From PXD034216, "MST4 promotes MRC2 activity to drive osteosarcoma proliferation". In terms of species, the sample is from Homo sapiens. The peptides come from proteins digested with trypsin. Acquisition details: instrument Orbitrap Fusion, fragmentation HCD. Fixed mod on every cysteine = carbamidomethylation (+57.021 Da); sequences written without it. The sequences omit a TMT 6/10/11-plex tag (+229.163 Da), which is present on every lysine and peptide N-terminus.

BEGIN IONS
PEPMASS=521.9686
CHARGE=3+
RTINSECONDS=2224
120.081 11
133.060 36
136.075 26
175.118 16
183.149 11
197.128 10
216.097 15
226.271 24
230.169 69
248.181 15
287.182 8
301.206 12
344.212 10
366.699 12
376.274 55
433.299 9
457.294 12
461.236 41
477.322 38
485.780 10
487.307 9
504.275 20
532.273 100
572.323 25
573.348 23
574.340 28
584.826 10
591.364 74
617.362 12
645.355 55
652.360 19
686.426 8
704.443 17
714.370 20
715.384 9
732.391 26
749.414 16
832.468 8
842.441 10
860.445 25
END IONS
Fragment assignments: 216.097 [int(SQ)] | 230.169 [whole tag] | 287.182 [y3-H2O^2] | 301.206 [b1] | 344.212 [y4-NH3^2] | 376.274 [y1] | 461.236 [b2] | 477.322 [y2] | 504.275 [a3] | 532.273 [b3] | 573.348 [y3-H2O] | 574.340 [y3-NH3] | 591.364 [y3] | 617.362 [a4] | 645.355 [b4] | 704.443 [y4] | 732.391 [b5] | 842.441 [b6-H2O] | 860.445 [b6]
Peptide candidates:
1. ACALSQINTK, probability 99%
Modified residues: only the fixed ones
Molecular formula: C61[13C]8H120N16[15N]2O20S
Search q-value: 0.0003
From protein: Quinone oxidoreductase-like protein 1 (CRYZL1, O95825)
Order not fixed by the main ion series: none